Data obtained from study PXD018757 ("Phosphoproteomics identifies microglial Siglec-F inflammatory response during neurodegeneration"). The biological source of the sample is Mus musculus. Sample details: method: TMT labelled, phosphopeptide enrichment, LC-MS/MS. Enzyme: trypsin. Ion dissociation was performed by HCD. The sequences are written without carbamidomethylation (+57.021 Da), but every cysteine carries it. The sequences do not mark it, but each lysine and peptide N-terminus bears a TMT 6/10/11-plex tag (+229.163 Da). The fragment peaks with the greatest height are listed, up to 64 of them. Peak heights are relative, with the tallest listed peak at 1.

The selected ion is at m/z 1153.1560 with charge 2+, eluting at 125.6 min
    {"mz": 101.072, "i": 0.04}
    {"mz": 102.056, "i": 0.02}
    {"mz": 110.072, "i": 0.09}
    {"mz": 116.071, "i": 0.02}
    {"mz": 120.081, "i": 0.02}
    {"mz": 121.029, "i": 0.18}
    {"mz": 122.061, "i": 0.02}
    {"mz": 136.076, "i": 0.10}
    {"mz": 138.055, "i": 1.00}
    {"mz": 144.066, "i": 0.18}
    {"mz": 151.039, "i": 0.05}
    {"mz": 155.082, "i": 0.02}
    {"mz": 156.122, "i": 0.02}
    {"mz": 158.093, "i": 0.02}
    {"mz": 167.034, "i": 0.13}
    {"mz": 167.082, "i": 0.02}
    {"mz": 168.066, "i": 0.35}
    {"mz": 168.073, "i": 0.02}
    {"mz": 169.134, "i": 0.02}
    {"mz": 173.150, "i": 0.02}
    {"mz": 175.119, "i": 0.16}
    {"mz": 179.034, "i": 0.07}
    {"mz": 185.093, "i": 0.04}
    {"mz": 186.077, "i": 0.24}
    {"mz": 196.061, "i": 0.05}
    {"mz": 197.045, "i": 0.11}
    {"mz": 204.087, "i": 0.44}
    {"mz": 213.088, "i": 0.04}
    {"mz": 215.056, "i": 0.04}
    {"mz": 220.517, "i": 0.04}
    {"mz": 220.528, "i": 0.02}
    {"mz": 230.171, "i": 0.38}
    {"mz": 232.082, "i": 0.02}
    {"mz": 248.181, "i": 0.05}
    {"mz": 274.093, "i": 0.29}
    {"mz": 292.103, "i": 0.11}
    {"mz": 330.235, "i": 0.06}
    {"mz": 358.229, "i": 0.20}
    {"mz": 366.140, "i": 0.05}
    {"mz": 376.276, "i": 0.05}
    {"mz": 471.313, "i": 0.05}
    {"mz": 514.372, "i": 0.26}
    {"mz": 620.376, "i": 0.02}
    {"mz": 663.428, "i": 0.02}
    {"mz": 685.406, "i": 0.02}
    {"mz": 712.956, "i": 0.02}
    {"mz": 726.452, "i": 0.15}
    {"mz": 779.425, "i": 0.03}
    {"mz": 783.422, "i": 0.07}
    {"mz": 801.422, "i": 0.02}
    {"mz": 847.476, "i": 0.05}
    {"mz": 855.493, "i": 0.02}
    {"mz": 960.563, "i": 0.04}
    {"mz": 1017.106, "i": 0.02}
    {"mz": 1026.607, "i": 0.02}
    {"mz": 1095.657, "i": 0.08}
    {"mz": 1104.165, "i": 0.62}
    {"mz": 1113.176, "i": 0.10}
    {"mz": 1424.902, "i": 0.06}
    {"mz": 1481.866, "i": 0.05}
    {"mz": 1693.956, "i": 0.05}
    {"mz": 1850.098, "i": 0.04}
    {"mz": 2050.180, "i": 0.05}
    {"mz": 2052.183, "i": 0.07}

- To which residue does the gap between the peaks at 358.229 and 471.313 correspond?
  The residue mass of leucine or isoleucine (L/I) is 113.084, which matches the gap of 113.084.

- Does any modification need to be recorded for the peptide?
  Yes, list phosphorylation on S3.

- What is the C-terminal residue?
  Arginine, i.e. R.

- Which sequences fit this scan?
  QIS[Phospho]QDVKLEPDILLR (prob. 99%)

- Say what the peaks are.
  101.07 immonium Q, 102.06 immonium E, 158.09 y1-NH3, 175.12 y1, 230.17 cleaved tag, 330.24 a1, 358.23 b1, 471.31 b2, 514.37 y4, 620.38 b7-H3PO4++, 663.43 y9++, 712.96 y10++, 726.45 y6, 783.42 b5-H3PO4, 847.48 b11-H3PO4++, 855.49 y7, 960.56 b13-H3PO4++, 1017.11 b14-H3PO4++, 1104.17 prec-H3PO4++, 1424.90 y10, 1481.87 b9-H3PO4, 1693.96 b11-H3PO4, 1850.10 y14-H3PO4

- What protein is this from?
  AMP deaminase 2 (Ampd2, Q9DBT5), residues 111 to 125.

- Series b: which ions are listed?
  b1 and b2.

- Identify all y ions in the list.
  y1, y4, y6, y7, y9 and y10.

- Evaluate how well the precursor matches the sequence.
  The deviation from the calculated m/z of 1153.1503 is +5.0 ppm.